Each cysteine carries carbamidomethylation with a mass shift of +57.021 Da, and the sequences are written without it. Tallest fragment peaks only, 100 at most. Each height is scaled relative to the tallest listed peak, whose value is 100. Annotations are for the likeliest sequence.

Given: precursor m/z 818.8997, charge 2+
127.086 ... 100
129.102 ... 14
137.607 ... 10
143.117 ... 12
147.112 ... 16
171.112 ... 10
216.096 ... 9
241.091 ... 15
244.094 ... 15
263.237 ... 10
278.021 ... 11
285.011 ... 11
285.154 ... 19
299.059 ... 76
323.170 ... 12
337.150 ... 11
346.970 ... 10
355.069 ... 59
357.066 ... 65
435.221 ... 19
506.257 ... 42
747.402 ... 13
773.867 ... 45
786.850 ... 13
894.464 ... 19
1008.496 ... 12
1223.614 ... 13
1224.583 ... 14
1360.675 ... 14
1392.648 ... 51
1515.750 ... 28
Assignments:
147.112	y1+
435.221	y4+
506.257	y5+
747.402	y7+
894.464	y8+
1008.496	y9+
1223.614	y11+
171.112	b2+
285.154	b3+
129.102	y1-H2O+
143.117	a2+
Match: AVNENTNFQIASNSK
Conf.: high
PTMs: none
Calculated mass: 1635.7853 Da
Mass error: -0.3 ppm
Backbone bonds with an ion: 9 of 14
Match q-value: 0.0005
Organism: Flavobacterium johnsoniae
Precursor neutral mass: 1635.785 Da

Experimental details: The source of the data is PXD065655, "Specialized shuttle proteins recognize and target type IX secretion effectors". The sample material stems from Flavobacterium johnsoniae. Enzymatic digestion was performed using trypsin. Acquired on Q Exactive Plus. The peak lists were processed by MaxQuant, which moves fragments of known charge to their 1+ m/z.